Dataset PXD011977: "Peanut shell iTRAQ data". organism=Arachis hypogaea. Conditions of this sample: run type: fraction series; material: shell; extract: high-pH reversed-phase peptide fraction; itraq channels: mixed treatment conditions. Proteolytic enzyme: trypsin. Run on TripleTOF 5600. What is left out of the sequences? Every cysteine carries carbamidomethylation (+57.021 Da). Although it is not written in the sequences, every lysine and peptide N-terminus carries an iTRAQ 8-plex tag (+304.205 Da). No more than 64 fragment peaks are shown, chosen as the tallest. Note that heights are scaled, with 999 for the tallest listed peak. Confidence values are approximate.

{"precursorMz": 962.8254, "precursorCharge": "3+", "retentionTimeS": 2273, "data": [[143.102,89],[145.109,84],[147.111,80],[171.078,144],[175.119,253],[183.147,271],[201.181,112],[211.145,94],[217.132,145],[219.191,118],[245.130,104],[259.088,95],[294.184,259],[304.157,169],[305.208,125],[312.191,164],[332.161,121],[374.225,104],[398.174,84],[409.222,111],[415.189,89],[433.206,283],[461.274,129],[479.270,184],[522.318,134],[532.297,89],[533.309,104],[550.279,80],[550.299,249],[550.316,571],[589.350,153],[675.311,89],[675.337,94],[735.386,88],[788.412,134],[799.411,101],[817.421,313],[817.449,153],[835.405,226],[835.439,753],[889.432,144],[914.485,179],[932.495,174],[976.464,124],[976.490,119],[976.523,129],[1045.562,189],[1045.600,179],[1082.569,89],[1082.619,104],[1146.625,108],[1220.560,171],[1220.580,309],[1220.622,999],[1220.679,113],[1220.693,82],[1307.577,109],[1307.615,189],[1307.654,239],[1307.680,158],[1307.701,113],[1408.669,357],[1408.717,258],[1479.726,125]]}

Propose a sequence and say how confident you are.
* SSAPSTPITSSSATSPFSTILEEER | 0.99

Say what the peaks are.
175.119 -> y1, 183.147 -> internal PI-CO, 211.145 -> internal PI, 217.132 -> internal PF-CO, 245.130 -> internal PF, 304.157 -> y2, 312.191 -> internal TPI, 332.161 -> internal SPF, 415.189 -> y3-H2O, 433.206 -> y3, 461.274 -> b2-H2O, 479.270 -> b2, 522.318 -> a3, 532.297 -> b3-H2O, 550.316 -> b3, 675.337 -> y5, 788.412 -> y6, 817.449 -> b6-H2O, 835.439 -> b6, 914.485 -> b7-H2O, 932.495 -> b7, 976.490 -> y8, 1045.600 -> b8, 1146.625 -> b9, 1220.622 -> y10, 1307.654 -> y11, 1408.717 -> y12, 1479.726 -> y13